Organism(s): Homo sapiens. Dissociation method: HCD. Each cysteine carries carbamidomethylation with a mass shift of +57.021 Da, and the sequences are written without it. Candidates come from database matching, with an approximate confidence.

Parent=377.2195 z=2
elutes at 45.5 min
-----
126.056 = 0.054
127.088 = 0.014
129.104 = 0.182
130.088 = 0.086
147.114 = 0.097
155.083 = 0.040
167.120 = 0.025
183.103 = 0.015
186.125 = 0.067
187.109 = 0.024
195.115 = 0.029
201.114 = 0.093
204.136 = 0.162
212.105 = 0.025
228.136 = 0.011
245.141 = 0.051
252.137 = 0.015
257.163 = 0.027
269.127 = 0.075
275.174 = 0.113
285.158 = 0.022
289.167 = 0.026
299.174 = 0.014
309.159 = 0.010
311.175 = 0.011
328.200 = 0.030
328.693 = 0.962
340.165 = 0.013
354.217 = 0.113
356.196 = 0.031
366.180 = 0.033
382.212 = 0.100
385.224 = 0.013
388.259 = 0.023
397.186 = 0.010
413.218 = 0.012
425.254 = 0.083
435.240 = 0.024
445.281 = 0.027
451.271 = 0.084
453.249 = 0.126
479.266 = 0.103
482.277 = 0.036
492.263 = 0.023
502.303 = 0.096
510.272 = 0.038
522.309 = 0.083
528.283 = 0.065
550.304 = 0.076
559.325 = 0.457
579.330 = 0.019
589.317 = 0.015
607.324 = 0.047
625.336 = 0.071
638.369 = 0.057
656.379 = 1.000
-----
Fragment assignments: y(1) at 147.11, y(2) at 204.14, y(3) at 275.17, y(4) at 388.26, y(5) at 445.28, y(6) at 502.30, y(7) at 559.33, y(8) at 656.38, y(8)++ at 328.69, b(2) at 195.12, b(3) at 252.14, b(4) at 309.16, b(5) at 366.18, b(6) at 479.27, b(7) at 550.30, b(8) at 607.32, y(1)-H2O at 129.10, y(1)-NH3 at 130.09, y(2)-H2O at 186.13, y(2)-NH3 at 187.11, y(3)-H2O at 257.16, b(8)-H2O at 589.32, a(2) at 167.12, a(6) at 451.27, a(7) at 522.31, a(8) at 579.33, int PG-CO at 127.09, int PG at 155.08, int PGG at 212.11, int GGL at 228.14, int PGGG at 269.13, int GGGL at 285.16, int GGLA at 299.17, int PGGGL at 382.21, int PGGGLA at 453.25
Peptide matches:
1. PPGGGLAGK [99%]
PTMs: none; Formula: C33H56N10O10; Precursor mass error: +8.4 ppm; Bond coverage: 8 of 8; Protein: Protein phosphatase 1B (PPM1B, O75688); Species: Homo sapiens; Precursor neutral mass: 752.424 Da; Order not shown by the fragments: none